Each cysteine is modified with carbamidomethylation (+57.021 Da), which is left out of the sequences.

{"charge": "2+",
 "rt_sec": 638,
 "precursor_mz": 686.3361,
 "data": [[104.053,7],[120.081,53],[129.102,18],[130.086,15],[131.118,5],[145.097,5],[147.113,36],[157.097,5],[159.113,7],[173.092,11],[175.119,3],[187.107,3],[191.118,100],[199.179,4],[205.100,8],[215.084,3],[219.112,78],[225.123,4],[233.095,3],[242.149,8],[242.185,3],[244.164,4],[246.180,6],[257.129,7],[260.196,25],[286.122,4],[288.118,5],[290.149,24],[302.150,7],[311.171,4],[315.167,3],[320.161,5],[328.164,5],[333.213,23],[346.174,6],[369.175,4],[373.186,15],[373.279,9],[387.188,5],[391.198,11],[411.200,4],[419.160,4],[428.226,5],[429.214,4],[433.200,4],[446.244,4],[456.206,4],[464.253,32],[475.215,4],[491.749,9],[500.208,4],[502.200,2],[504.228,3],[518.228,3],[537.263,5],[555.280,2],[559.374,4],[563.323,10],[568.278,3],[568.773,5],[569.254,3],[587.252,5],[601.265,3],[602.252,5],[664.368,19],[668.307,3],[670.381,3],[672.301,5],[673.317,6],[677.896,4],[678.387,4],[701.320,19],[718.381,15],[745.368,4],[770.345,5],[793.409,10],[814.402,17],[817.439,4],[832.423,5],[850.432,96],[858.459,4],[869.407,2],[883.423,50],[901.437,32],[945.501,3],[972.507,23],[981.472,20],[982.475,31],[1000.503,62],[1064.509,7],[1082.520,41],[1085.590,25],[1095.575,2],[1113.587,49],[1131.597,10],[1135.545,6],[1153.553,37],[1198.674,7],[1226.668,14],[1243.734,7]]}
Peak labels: [(147.113, "y_1 +K"), (246.180, "y_2 +V"), (333.213, "y_3 +S"), (464.253, "y_4 +M"), (563.323, "y_5 +V"), (664.368, "y_6 +T"), (793.409, "y_7 +E"), (850.432, "y_8 +G"), (981.472, "y_9 +M"), (1082.520, "y_10 +T"), (1153.553, "y_11 +A"), (219.112, "b_2 +AF"), (290.149, "b_3 +A"), (391.198, "b_4 +T"), (129.102, "y_1-H2O"), (130.086, "y_1-NH3"), (446.244, "y_4-H2O"), (832.423, "y_8-H2O"), (1064.509, "y_10-H2O"), (1135.545, "y_11-H2O"), (568.278, "y_11-H2O²⁺"), (568.773, "y_11-NH3²⁺"), (373.186, "b_4-H2O"), (504.228, "b_5-H2O"), (191.118, "a_2"), (145.097, "int. AT-CO"), (159.113, "int. SV-CO"), (173.092, "int. AT"), (187.107, "int. SV"), (205.100, "int. TM-CO"), (215.084, "int. TM-H2O"), (233.095, "int. TM"), (288.118, "int. GET"), (302.150, "int. FAT-H2O"), (320.161, "int. FAT"), (387.188, "int. GETV"), (419.160, "int. TMGE"), (104.053, "M immonium"), (120.081, "F immonium")]
Putative peptide: AFATMGETVMSVK 99%
Formula: C59H98N14O19S2
Intensity explained: 56%
Backbone bonds with an ion: 11 of 12
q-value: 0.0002
Order not fixed by the main ion series: A1-F2

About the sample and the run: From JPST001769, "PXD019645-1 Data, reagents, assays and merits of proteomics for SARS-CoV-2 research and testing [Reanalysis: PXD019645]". Enzyme: trypsin. Spectra were acquired on Orbitrap Fusion Lumos.